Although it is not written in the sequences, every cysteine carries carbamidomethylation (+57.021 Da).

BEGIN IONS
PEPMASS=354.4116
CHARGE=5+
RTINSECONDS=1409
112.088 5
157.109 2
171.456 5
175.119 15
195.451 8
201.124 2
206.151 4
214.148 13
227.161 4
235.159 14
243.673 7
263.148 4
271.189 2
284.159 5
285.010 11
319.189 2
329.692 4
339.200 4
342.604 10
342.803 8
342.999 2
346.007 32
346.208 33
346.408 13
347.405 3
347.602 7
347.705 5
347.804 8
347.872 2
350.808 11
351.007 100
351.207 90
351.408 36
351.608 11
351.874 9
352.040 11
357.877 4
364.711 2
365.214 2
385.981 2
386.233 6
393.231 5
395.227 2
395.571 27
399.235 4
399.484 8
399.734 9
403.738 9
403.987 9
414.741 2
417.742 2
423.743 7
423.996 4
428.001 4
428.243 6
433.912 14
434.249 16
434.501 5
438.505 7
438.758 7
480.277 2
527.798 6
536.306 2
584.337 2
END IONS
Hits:
  RRRDLGSRLQAQRR: 95%
Mods: none; Elemental formula: C70H130N34O20; Theoretical neutral mass: 1767.0201 Da; Mass error: +0.9 ppm; Intensity explained: 56%; Bond coverage: 7 of 13; From protein: DDRGK domain-containing protein 1 (DDRGK1, Q96HY6); Residues: 66-79; Organism: Homo sapiens; Precursor neutral mass: 1767.022 Da; Order taken from the database: G6-R8, Q10-R13
What each peak is:
immonium R-17: 112.09
b2(2+): 157.11
y1: 175.12
b4(3+): 195.45
b3(2+): 235.16
b4-17(2+): 284.16
y5(2+): 329.69
precursor-18(5+): 350.81
precursor-17(5+): 351.01
precursor-17(5+) M+1: 351.21
precursor-17(5+) M+2: 351.41
precursor-17(5+) M+3: 351.61
y9(3+): 357.88
y6(2+): 386.23
y10(3+): 395.57
y11(3+): 433.91
y11(3+) M+1: 434.25
y9-17(2+): 527.80
y9(2+): 536.31
b4: 584.34

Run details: Sample from Homo sapiens. Enzymatic digestion was performed using trypsin. The fragmentation method was HCD.